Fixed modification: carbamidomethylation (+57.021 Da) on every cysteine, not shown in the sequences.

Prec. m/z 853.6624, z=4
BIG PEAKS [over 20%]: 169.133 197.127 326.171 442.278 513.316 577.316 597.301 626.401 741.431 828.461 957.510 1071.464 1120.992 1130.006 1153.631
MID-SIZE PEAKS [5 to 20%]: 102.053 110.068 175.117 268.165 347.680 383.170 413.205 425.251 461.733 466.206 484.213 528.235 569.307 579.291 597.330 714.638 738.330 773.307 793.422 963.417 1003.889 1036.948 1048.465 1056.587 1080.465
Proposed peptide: SGTHTLPVEQGDM(+15.99)QGHFSM(+15.99)SVPVESDIAPVAR, secure, 98%
Molecular formula: C144H227N41O51S2 | Monoisotopic mass: 3410.5871 Da | Error: +9.8 ppm | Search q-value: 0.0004 | Source protein: Alpha-2-macroglobulin (A2M, Q7SIH1) | Location: 508-539 | Species: Bos taurus | Observed mass: 3410.620 Da | Residues whose order the peaks leave open: S1-H4, Q10-S18, P29-A31
Fragment assignments: 169.133 is PV-CO internal, 175.117 is y1, 197.127 is PV internal, 268.165 is APV internal, 326.171 is PVE internal, 347.680 is b7^2, 383.170 is b4, 413.205 is PVES internal, 425.251 is y4-NH3, 442.278 is y4, 461.733 is b9^2, 466.206 is b5-H2O, 484.213 is b5, 513.316 is y5, 528.235 is PVESD internal, 569.307 is a6, 577.316 is y11^2, 579.291 is b6-H2O, 597.301 is b6, 626.401 is y6, 741.431 is y7, 793.422 is b8, 828.461 is y8, 957.510 is y9, 963.417 is b18^2, 1036.948 is b19^2, 1056.587 is y10, 1071.464 is b20-H2O^2, 1080.465 is b20^2, 1120.992 is b21-H2O^2, 1130.006 is b21^2, 1153.631 is y11

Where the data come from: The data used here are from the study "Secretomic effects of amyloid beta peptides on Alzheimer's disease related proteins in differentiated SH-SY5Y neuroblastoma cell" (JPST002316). The sample derives from Homo sapiens. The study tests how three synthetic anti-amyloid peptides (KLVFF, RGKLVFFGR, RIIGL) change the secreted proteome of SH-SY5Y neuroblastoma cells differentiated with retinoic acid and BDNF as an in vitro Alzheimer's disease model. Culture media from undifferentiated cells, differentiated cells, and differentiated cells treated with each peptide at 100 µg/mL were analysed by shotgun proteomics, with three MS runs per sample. Digestion of the proteins employed trypsin. Fragmentation method: HCD.